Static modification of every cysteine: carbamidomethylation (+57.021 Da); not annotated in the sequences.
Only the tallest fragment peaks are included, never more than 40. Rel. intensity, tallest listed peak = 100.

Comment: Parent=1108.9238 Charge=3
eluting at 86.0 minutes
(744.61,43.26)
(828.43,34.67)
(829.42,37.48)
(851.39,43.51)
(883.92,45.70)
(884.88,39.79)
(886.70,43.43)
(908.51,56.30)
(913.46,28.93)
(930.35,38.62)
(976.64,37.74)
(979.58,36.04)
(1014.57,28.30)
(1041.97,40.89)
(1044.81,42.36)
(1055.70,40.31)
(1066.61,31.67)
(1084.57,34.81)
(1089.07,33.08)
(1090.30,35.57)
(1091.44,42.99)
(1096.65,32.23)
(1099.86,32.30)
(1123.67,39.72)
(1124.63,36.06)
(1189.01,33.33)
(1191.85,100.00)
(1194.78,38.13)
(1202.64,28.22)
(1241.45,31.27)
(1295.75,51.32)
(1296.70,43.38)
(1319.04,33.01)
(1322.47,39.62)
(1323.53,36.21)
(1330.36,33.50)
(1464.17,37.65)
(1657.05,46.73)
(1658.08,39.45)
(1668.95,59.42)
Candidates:
* AKIELSQTSETQINLPYITAGSAGPLHLDEK	strong, 90%
Modifications: none
Elemental formula: C146H238N38O50
Source protein: Chaperone protein DnaK (dnaK, U1FCX6)
Species: Cutibacterium granulosum
Measured neutral mass: 3323.750 Da
Ions assigned:
ion	m/z
b15^2+	829.42
y8	908.51
y9	979.58
y10	1066.61
y11	1123.67
y12	1194.78
y13	1295.75
y13 13C	1296.70
b15	1657.05
b15 13C	1658.08
y16	1668.95

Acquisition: Biological source: Cutibacterium granulosum DSM 20700. Proteins were digested with trypsin. Fragmentation: CID; instrument: Orbitrap Fusion Lumos. Low-resolution MS/MS; allow 0.5 m/z on fragment masses.